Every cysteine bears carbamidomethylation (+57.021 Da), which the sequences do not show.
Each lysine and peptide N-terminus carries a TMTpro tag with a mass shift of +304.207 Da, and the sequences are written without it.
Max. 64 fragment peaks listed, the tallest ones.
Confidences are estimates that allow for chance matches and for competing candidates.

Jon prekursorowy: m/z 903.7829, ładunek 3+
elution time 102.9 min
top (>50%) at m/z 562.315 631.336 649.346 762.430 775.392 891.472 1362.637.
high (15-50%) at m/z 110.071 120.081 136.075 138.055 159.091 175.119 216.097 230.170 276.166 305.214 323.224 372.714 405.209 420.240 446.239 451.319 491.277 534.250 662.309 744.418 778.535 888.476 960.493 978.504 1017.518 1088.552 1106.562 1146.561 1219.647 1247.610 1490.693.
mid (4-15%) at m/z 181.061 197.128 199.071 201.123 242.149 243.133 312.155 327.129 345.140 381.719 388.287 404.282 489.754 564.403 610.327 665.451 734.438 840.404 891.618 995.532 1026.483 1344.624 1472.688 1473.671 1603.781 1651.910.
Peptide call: DAASLESQLQDTQ(deam)ELLQEETR
Confidence: 99%
Elemental formula: C106[13C]7H186N28[15N]2O46
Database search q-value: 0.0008
Source protein: Myosin-10 (MYH10, P35580)
Protein positions: 1309-1329
Precursor neutral mass: 2708.327 Da
Order not shown by the fragments: none
Annotation: y1 at 175.12, int. SL at 201.12, int. SQ at 216.10, int. QL at 242.15, int. LE at 243.13, y2 at 276.17, tag ion at 305.21, int. ESQ-H2O at 327.13, int. ESQ at 345.14, y3 at 405.21, b1 at 420.24, b2 at 491.28, y4 at 534.25, b3 at 562.32, b4-H2O at 631.34, b4 at 649.35, y5 at 662.31, a5 at 734.44, b5-H2O at 744.42, b5 at 762.43, y6 at 775.39, y7 at 888.48, b6 at 891.47, b7-H2O at 960.49, b7 at 978.50, y8 at 1017.52, b8-H2O at 1088.55, b8 at 1106.56, y9 at 1146.56, b9 at 1219.65, y10 at 1247.61, y11-H2O at 1344.62, y11 at 1362.64, y12-H2O at 1472.69, y12-NH3 at 1473.67, y12 at 1490.69, y13 at 1603.78

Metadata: The sample was sourced from Homo sapiens. Digestion: trypsin. Spectra from Orbitrap Exploris 480, fragmentation method HCD.